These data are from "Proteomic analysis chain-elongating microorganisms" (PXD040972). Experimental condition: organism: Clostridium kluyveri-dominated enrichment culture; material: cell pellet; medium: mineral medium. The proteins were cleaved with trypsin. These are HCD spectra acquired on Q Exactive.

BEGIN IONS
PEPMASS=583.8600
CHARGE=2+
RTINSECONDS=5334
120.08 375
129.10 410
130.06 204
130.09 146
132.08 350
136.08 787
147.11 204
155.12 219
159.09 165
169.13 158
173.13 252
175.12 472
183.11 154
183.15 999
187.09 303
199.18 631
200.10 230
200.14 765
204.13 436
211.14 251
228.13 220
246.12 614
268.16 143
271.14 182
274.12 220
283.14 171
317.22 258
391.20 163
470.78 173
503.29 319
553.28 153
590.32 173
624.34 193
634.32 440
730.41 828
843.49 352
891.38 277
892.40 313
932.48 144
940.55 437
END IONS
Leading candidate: IIPLGGLGEIGK
P(correct): 99%
Modifications: none; Molecular formula: C54H95N13O15; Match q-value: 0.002; Measured neutral mass: 1165.705 Da; Residues whose order the peaks leave open: G5-L7, G8-E9
Annotation: 730.41 -> y8; 199.18 -> a2; 940.55 -> y10; 204.13 -> y2; 129.10 -> y1-H2O; 843.49 -> y9; 503.29 -> y5; 317.22 -> y3; 228.13 -> int. LGG; 147.11 -> y1; 470.78 -> y10++; 130.09 -> y1-NH3; 268.16 -> int. PLG